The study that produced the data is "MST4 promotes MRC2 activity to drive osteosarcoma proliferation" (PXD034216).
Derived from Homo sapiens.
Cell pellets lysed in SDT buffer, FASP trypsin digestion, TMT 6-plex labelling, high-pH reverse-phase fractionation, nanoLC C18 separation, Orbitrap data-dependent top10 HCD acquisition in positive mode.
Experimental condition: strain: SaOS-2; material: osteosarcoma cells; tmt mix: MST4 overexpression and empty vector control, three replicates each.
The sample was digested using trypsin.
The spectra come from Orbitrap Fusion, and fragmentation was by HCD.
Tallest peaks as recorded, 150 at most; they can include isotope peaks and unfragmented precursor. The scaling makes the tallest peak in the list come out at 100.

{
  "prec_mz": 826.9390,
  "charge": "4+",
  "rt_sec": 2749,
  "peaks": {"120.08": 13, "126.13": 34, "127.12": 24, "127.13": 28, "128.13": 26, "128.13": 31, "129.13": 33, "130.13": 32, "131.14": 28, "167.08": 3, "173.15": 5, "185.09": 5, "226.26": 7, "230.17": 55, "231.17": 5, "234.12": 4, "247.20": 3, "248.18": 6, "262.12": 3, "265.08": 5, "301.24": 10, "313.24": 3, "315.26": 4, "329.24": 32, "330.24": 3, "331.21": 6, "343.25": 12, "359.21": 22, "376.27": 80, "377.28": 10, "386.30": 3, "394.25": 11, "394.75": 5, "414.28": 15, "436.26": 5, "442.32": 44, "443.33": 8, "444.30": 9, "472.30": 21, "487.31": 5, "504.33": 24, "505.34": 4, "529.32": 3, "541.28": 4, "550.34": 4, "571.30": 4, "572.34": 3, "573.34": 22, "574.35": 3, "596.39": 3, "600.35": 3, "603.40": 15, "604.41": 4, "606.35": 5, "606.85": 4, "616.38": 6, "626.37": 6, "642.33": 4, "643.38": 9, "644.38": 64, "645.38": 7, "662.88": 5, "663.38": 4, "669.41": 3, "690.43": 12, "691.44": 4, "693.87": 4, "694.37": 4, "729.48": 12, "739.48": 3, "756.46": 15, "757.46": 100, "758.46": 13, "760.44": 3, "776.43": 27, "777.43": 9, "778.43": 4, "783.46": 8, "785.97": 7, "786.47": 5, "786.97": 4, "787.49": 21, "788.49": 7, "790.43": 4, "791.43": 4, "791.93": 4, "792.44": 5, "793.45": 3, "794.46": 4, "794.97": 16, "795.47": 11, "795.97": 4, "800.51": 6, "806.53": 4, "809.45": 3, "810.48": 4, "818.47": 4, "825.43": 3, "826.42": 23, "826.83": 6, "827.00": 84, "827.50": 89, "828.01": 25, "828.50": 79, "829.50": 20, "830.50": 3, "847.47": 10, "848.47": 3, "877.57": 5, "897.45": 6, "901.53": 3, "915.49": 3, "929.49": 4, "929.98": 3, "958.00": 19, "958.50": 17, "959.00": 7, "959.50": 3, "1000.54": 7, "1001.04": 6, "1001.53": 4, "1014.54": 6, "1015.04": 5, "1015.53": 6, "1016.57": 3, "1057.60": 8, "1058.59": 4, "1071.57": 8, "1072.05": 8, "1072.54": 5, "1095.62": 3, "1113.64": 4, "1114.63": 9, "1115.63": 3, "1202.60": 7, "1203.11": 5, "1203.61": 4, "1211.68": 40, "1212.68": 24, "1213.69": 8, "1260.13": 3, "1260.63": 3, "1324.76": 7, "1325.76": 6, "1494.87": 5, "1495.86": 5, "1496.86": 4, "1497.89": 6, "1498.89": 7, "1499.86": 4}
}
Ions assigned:
ion	m/z
immonium F	120.08
tag reporter	126.13
tag reporter	127.12
tag reporter	127.13
tag reporter	128.13
tag reporter	128.13
tag reporter	129.13
tag reporter	130.13
tag reporter	131.14
whole tag	230.17
whole tag 13C	231.17
a1	315.26
b1	343.25
y1	376.27
y1 13C	377.28
a2	386.30
y5++	394.25
y5++ 13C	394.75
b2	414.28
y2-NH3	487.31
y2	504.33
y2 13C	505.34
y3	603.40
y3 13C	604.41
b5	669.41
y4	690.43
y4 13C	691.44
b11++	693.87
b6	783.46
y5	787.49
y5 13C	788.49
b7-NH3	897.45
y6	901.53
b16++	929.49
b17++	958.00
b17++ 13C	958.50
b17++ 13C2	959.00
b17++ 13C3	959.50
b18++	1014.54
b18++ 13C	1015.04
b18++ 13C2	1015.53
y7	1016.57
b19++	1071.57
b21++	1202.60
b21++ 13C	1203.11
b21++ 13C2	1203.61
Putative IDs:
#1 [TMT6plex]-LAPASNMTSQRPVSSTGINFDNPSVQK[TMT6plex] [99%]
Modified residues: a TMT 6/10/11-plex tag on the N-terminus and a TMT 6/10/11-plex tag on K27 | Chemical formula: C136[13C]8H236N38[15N]2O46S | Monoisotopic mass: 3303.7287 Da | Precursor error: -0.6 ppm | Explained intensity: 36% | Taxon: Homo sapiens | Order taken from the database: P3-S5, M7-R11, P12-T16